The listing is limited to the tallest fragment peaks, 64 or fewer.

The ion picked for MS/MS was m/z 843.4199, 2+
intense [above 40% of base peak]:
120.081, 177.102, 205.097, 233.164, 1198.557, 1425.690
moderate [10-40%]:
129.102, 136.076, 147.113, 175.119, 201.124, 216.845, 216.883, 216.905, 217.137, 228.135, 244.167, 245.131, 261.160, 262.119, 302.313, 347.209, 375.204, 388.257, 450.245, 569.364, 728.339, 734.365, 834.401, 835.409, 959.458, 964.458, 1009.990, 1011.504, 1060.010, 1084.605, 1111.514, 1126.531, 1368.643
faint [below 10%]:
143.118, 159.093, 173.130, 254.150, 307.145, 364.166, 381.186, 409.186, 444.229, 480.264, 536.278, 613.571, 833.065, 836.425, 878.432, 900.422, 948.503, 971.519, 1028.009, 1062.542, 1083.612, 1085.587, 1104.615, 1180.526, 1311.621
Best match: FIGGLSFETTEESLR [99%]
Share of listed intensity explained: 47% | Bonds covered: 10 of 14 | Organism: Homo sapiens | Specificity: one end was not made by the enzyme | Stretches of unproven order: F1-I2, T10-E12, S13-L14
Interpreted peaks: 120.081 = imm(F) | 233.164 = a2 | 1198.557 = y10 | 1425.690 = y13 | 964.458 = y8 | 1111.514 = y9 | 835.409 = y7 | 375.204 = b4 | 228.135 = int. IGG | 175.119 = y1 | 734.365 = y6 | 261.160 = b2 | 201.124 = int. LS | 1368.643 = y12 | 347.209 = a4 | 834.401 = precursor-H2O++ | 1311.621 = b12 | 173.130 = int. LS-CO | 1180.526 = y10-H2O

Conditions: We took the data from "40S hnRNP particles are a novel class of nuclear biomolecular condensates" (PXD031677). Taxonomy: Homo sapiens. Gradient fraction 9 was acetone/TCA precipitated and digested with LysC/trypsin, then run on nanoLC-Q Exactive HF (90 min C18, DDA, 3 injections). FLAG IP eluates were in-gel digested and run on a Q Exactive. The sample was digested using trypsin.